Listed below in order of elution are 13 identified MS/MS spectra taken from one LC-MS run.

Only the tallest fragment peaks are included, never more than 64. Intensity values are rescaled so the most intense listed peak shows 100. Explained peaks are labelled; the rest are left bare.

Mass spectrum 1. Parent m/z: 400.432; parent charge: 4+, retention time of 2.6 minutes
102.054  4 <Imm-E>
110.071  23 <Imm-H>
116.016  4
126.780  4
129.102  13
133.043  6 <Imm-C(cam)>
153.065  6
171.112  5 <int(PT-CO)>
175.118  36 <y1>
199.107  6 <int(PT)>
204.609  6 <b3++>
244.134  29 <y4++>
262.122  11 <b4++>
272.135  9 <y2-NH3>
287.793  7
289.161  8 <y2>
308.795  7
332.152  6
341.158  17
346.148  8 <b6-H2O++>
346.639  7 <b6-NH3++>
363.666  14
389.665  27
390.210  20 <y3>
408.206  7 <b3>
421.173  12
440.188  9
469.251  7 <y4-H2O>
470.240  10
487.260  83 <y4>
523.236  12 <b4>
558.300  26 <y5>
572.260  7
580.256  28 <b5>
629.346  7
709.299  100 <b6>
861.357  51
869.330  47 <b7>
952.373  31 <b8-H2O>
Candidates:
#1 RNHDGEC(cam)TAAPTNR: very high

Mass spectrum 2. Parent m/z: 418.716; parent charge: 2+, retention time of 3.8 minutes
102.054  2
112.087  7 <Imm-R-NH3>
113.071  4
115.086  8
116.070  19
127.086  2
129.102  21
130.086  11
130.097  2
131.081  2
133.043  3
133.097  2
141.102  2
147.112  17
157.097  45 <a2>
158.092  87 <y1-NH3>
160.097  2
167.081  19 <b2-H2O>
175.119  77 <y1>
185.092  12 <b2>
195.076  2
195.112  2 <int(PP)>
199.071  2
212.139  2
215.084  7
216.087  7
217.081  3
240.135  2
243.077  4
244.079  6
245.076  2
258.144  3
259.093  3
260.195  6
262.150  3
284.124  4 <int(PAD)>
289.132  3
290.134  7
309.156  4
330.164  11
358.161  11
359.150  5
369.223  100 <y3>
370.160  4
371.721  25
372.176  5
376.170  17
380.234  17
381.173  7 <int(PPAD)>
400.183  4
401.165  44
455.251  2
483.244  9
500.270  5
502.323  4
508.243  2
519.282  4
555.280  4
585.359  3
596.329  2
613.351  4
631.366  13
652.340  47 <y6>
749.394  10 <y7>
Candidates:
#1 SPPADPPR: high

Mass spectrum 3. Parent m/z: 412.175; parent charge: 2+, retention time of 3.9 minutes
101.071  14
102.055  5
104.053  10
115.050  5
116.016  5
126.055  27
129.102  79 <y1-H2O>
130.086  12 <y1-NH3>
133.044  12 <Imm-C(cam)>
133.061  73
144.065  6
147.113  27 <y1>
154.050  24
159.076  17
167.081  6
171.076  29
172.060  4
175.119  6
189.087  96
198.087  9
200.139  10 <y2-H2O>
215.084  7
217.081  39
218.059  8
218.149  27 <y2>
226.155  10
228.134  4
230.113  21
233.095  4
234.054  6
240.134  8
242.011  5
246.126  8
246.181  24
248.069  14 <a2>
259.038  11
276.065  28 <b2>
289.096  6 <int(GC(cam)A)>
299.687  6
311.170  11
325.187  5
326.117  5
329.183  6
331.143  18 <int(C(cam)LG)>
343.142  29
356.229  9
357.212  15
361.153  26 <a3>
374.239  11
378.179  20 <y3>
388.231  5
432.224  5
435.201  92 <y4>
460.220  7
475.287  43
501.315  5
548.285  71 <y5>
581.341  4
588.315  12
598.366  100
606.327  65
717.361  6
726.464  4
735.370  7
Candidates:
#1 DC(cam)LGC(cam)AK: very high

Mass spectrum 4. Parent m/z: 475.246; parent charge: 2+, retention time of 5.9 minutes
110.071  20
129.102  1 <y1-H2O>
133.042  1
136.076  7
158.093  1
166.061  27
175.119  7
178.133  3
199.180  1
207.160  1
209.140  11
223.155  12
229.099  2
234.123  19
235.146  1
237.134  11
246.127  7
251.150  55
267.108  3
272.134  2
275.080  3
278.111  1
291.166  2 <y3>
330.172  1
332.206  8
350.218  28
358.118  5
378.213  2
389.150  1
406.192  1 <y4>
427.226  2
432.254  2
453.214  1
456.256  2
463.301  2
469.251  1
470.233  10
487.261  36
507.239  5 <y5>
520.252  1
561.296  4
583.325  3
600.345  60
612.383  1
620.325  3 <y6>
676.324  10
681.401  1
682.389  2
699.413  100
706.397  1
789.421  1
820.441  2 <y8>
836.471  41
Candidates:
#1 ESLITDSGK: high

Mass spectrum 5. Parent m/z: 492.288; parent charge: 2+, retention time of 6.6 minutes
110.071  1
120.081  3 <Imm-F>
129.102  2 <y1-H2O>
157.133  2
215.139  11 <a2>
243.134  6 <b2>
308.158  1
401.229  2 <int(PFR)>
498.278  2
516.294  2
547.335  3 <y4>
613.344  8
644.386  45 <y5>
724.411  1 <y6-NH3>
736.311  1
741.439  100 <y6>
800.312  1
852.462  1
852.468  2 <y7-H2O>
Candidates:
#1 LEPPFRPK: high

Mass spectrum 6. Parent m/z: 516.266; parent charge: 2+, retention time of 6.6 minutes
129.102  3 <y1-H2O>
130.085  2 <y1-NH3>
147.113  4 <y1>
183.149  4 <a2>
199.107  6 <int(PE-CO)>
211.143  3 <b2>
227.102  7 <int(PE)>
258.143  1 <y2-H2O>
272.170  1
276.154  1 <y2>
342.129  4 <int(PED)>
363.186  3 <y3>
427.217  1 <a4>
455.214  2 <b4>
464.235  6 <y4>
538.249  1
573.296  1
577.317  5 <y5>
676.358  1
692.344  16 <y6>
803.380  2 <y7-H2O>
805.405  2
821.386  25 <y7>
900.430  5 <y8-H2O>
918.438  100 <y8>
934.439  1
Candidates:
#1 LPEDITSEK: very high

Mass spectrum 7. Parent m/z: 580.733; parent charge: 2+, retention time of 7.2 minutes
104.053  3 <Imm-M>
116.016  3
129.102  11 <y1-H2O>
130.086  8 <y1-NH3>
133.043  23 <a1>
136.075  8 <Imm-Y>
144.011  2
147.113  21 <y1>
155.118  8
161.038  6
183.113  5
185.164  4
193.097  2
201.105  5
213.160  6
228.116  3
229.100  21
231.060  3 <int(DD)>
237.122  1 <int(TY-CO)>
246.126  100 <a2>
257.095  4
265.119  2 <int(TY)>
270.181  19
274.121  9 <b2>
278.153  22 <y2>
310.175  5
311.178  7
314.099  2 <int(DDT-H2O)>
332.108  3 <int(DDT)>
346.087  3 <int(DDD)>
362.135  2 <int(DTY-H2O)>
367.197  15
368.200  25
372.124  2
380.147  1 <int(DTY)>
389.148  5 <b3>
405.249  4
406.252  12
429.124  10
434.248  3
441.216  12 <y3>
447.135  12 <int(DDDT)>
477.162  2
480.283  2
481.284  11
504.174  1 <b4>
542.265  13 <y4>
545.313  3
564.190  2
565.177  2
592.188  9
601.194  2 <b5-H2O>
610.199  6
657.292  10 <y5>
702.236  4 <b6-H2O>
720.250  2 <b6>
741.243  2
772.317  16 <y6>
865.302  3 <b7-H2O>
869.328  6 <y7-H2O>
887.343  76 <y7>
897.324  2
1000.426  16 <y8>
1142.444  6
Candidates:
#1 C(cam)LDDDTYMK: very high

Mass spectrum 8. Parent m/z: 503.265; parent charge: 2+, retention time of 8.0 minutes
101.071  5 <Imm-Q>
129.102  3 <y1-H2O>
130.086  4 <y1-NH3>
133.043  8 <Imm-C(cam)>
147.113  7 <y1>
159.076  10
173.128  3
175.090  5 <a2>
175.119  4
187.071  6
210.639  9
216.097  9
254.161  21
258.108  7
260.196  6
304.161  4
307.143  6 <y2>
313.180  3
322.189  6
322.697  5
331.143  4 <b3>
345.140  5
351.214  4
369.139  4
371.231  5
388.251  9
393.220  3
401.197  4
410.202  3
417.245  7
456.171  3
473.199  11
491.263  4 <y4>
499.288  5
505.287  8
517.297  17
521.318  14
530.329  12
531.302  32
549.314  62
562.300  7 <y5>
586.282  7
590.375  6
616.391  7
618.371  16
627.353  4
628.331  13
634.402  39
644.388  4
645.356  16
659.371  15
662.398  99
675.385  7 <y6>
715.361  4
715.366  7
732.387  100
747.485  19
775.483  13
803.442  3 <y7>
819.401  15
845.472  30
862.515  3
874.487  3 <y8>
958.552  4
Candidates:
#1 MAQLAAIC(cam)K: high

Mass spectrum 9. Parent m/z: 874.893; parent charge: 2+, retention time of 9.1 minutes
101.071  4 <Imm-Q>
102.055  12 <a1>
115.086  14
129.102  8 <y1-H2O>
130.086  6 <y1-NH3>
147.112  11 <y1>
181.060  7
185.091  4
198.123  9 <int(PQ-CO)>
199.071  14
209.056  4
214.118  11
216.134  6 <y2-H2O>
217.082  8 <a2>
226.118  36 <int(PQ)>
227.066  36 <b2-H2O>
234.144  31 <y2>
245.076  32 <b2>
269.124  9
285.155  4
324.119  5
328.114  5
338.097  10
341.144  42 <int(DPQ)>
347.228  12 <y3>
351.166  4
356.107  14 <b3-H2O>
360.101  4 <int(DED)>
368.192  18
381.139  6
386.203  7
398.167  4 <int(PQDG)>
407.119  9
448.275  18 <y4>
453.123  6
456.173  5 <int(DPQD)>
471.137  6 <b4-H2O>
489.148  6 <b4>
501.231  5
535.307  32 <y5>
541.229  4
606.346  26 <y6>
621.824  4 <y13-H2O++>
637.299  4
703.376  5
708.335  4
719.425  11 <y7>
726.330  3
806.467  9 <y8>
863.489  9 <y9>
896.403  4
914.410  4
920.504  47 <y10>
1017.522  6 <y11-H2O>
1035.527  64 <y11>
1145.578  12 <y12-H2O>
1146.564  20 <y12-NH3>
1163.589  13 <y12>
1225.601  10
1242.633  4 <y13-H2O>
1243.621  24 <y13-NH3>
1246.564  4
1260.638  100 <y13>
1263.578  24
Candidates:
#1 EDEDPQDGGSLASTLSK: very high

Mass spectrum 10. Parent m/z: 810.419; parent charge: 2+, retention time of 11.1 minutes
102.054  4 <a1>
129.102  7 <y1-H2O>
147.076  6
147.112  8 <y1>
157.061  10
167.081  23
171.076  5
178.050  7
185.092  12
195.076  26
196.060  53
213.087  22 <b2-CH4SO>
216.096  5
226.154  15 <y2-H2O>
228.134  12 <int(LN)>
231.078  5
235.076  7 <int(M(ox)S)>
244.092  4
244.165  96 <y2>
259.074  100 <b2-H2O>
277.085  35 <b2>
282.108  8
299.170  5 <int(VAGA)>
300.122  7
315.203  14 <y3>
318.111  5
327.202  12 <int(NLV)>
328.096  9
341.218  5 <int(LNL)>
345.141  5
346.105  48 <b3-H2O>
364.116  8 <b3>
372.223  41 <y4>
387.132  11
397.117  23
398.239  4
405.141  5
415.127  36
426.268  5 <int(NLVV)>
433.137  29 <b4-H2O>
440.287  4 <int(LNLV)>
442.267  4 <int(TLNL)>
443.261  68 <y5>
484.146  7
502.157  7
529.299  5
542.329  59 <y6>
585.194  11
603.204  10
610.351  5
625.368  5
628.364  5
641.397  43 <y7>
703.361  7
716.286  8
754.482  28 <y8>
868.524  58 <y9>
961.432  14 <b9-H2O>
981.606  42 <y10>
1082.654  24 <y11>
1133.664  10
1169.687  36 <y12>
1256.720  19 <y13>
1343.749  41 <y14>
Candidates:
#1 EM(ox)SSSTLNLVVAGAPK: very high

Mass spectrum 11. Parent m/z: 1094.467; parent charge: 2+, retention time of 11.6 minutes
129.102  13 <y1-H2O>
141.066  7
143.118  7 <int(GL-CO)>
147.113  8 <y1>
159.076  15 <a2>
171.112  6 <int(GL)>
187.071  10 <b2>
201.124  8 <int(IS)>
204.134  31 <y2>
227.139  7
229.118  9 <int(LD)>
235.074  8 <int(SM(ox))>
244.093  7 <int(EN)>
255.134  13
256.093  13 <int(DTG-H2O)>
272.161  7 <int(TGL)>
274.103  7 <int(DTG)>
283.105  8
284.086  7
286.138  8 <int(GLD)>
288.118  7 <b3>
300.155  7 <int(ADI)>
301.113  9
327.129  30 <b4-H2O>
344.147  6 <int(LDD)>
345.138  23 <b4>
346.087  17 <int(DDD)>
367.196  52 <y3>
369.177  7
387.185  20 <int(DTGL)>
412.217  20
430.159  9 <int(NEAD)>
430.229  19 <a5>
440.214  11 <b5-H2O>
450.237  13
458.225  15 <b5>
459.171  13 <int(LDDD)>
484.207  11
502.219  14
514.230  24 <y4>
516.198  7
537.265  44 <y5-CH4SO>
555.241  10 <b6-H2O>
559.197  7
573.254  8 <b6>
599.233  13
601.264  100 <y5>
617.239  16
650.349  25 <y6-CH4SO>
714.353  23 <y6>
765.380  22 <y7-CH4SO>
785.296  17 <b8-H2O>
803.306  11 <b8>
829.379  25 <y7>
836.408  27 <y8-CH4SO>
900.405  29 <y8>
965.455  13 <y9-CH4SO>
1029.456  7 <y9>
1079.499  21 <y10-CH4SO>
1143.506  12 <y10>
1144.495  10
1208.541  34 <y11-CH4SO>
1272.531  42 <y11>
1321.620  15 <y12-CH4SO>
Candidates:
#1 ADTGLDDDIENEADISM(ox)YGK: very high

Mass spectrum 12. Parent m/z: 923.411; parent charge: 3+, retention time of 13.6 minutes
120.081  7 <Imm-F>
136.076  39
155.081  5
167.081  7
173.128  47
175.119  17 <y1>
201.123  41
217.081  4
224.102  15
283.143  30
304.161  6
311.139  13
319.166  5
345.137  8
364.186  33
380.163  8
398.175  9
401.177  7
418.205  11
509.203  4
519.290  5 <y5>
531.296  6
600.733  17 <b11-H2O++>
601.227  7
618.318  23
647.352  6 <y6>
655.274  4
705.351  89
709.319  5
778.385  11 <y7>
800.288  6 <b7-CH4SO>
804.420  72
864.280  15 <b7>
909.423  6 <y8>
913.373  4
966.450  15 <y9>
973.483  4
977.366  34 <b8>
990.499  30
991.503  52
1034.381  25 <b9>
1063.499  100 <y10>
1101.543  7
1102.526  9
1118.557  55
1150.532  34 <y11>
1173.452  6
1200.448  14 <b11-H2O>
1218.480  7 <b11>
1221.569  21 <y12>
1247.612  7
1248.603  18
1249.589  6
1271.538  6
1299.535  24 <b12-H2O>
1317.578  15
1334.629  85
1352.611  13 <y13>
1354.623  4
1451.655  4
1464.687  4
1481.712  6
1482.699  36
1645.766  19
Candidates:
#1 SM(ox)DHFDDIGPSVVMASPGMMQSGLSR: very high

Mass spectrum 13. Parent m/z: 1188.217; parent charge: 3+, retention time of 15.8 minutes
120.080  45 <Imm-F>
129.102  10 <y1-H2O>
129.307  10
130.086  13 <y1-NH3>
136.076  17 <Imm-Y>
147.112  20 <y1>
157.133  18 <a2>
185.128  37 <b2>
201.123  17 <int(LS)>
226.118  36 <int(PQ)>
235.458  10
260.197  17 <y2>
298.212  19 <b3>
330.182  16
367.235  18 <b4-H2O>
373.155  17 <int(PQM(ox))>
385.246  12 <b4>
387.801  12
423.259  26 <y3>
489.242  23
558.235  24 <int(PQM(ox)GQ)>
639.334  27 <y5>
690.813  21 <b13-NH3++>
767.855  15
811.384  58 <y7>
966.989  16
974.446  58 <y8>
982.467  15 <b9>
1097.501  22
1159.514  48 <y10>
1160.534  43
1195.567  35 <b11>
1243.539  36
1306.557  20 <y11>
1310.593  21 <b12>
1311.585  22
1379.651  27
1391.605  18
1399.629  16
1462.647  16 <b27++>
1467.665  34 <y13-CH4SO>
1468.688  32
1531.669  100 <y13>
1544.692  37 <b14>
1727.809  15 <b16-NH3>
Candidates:
#1 ALLSVMDDHNVDSFISLSSPQM(ox)GQYGDTDYLK: very high

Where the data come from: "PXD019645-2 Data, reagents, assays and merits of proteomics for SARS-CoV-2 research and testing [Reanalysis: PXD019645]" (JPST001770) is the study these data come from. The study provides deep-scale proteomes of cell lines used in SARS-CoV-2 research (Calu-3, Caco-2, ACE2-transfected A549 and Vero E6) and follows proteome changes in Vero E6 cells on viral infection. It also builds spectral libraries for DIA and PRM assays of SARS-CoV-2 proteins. Digestion enzyme: trypsin. Acquisition was done on Orbitrap Fusion Lumos.